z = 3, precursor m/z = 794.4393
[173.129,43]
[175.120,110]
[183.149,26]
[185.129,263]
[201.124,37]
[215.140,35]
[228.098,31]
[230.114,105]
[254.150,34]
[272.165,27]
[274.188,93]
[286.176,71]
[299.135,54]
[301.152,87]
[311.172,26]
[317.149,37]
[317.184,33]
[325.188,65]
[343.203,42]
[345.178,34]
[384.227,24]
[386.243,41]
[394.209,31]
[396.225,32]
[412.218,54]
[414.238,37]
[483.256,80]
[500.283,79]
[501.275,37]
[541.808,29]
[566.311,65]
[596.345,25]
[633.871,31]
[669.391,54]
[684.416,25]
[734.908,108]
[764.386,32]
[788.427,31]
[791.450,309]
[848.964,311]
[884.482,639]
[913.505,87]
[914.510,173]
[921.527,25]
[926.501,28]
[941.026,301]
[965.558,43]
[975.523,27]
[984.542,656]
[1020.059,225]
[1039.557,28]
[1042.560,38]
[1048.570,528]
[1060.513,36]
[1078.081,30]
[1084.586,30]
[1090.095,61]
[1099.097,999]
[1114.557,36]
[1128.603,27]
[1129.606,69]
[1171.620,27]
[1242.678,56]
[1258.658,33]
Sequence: AITGASLADIMAK[Propionyl]RNQK[Propionyl]PEVR
Confidence: 0.90
Modifications: propionylation on K13 and propionylation on K17 | Formula: C102H177N31O32S | Intensity explained: 81% | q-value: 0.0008 | From protein: Large ribosomal subunit protein eL24 (RPL24, P83731) | Residues: 81-101 | Taxon: Homo sapiens | Observed mass: 2380.296 Da
Labelled peaks:
[173.129,43] "internal SL-CO"
[175.120,110] "y1"
[183.149,26] "?"
[185.129,263] "b2"
[201.124,37] "internal SL"
[215.140,35] "internal IT"
[228.098,31] "?"
[230.114,105] "internal TGA"
[254.150,34] "?"
[272.165,27] "?"
[274.188,93] "y2"
[286.176,71] "b3"
[299.135,54] "?"
[301.152,87] "?"
[311.172,26] "?"
[317.149,37] "internal TGAS"
[317.184,33] "?"
[325.188,65] "b4-H2O"
[343.203,42] "?"
[345.178,34] "?"
[384.227,24] "?"
[386.243,41] "a5"
[394.209,31] "?"
[396.225,32] "b5-H2O"
[412.218,54] "?"
[414.238,37] "b5"
[483.256,80] "b6-H2O"
[500.283,79] "y4"
[501.275,37] "?"
[541.808,29] "y8++"
[566.311,65] "?"
[596.345,25] "b7-H2O"
[633.871,31] "y9++"
[669.391,54] "y10++"
[684.416,25] "?"
[734.908,108] "y11++"
[764.386,32] "?"
[788.427,31] "?"
[791.450,309] "y12++"
[848.964,311] "y13++"
[884.482,639] "y14++"
[913.505,87] "b10"
[914.510,173] "?"
[921.527,25] "?"
[926.501,28] "y7"
[941.026,301] "y15++"
[965.558,43] "?"
[975.523,27] "?"
[984.542,656] "y16++"
[1020.059,225] "y17++"
[1039.557,28] "y18-H2O++"
[1042.560,38] "?"
[1048.570,528] "y18++"
[1060.513,36] "?"
[1078.081,30] "?"
[1084.586,30] "?"
[1090.095,61] "y19-H2O++"
[1099.097,999] "y19++"
[1114.557,36] "?"
[1128.603,27] "?"
[1129.606,69] "?"
[1171.620,27] "?"
[1242.678,56] "?"
[1258.658,33] "?"

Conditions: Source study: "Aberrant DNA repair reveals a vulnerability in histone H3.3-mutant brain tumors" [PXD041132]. The sample derives from Homo sapiens. Experimental condition: strain: U2OS; material: cells (histone gel bands from total extract). Digested with trypsin. Spectra were recorded on Q Exactive HF using HCD fragmentation.